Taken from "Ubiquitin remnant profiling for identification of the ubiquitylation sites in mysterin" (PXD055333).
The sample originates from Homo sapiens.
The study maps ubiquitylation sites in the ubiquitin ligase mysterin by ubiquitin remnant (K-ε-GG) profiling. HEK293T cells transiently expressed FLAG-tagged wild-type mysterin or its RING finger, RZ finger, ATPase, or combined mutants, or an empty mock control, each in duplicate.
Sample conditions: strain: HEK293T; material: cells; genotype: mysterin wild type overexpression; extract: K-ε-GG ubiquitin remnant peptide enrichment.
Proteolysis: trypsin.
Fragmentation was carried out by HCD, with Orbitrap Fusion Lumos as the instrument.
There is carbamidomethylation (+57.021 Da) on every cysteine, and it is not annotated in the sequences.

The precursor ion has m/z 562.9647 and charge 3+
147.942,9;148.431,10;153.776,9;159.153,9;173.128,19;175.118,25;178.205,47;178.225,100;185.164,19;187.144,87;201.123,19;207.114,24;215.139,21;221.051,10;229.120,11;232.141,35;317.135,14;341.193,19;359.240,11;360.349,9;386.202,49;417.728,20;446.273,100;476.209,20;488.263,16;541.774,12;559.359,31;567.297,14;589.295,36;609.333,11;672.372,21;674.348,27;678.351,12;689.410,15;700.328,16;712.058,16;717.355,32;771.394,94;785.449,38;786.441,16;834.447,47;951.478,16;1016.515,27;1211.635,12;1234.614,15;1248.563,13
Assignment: AGTK(gg)LSLMPWFHGK (0.90)
Elemental formula: C78H119N21O19S
Monoisotopic mass: 1685.8712 Da
Explained intensity: 22%
Bonds covered: 6 of 13
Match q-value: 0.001
Protein: Tyrosine-protein kinase CSK (CSK, P41240)
Location: 73-86
Protein's organism: Homo sapiens
Labelled peaks:
771.39  y6
386.20  y6²⁺
785.45  b7
674.35  y5
672.37  b6
341.19  y3
488.26  y4